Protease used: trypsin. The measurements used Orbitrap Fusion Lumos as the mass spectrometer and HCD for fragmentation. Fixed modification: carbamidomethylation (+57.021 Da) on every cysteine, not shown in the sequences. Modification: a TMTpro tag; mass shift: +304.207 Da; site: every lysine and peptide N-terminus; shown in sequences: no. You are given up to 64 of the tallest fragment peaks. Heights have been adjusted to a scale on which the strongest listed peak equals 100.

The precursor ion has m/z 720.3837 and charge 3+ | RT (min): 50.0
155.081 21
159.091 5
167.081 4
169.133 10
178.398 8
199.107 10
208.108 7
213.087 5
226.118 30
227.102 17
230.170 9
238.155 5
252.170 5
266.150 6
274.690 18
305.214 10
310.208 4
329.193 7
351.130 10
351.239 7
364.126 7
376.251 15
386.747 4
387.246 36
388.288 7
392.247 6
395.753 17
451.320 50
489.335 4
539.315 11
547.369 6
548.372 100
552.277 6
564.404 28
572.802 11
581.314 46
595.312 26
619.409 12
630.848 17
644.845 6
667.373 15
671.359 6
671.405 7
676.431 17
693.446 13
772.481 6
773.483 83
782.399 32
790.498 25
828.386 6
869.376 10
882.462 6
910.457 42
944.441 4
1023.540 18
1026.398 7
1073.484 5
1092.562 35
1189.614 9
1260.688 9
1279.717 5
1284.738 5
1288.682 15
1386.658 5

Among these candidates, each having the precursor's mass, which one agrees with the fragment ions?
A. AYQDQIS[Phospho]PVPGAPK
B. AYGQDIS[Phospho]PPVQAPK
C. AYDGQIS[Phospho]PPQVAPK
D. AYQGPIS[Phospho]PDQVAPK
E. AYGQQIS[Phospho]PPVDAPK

Option A: AYQDQIS[Phospho]PVPGAPK. b and y ions matched in the spectrum: 15 for A, 8 for B, 7 for C, 8 for D and 8 for E.

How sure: confident, 99%
Matched peaks: 451.320 is y1 +K | 548.372 is y2 +P | 274.690 is y2++ | 619.409 is y3 +A | 310.208 is y3++ | 676.431 is y4 +G | 773.483 is y5 +P | 387.246 is y5++ | 376.251 is b1 +A | 539.315 is b2 +Y | 667.373 is b3 +Q | 782.399 is b4 +D | 910.457 is b5 +Q | 1023.540 is b6 +I | 1386.658 is b9 +S[Phospho]PV | 1092.562 is b7-H3PO4 | 1189.614 is b8-H3PO4 | 1288.682 is b9-H3PO4 | 882.462 is a5 | 155.081 is int. PG | 226.118 is int. PGA | 364.126 is int. S[Phospho]PV | 305.214 is intact tag